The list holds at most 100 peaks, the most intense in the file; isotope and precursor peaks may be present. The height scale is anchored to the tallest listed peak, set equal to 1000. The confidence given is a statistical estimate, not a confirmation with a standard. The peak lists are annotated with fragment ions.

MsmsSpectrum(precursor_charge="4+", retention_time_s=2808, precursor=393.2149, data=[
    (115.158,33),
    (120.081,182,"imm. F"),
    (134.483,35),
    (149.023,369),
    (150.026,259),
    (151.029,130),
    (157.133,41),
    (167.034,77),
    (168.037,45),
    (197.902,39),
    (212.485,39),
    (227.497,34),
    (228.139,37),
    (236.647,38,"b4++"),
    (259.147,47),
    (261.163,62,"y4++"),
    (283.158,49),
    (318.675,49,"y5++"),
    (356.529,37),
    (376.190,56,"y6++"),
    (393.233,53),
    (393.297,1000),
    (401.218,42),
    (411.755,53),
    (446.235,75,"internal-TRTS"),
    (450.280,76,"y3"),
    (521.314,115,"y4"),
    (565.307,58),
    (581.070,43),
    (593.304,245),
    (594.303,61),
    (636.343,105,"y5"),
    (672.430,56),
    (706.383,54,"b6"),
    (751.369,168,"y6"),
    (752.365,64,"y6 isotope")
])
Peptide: ITRTSFLDDAFRK
Estimated confidence: high, 99%
Mods: none
Molecular formula: C70H112N20O21
Backbone bonds with an ion: 6 of 12
From protein: Cytoplasmic dynein 1 heavy chain 1 (Dync1h1, Q9JHU4)
Protein positions: 3607-3619
Organism: Mus musculus
Measured neutral mass: 1568.830 Da

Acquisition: Sample source (organism): Mus musculus. Sample details: strain: NRAS-mutated mouse melanoma cells; material: cultured melanoma cells; medium: HAM F-12 with 10% fetal bovine serum; extract: anti-ARAF immunoprecipitation, on-bead tryptic digest. Protease used: trypsin. The measurements used Q Exactive HF-X as the mass spectrometer and HCD for fragmentation.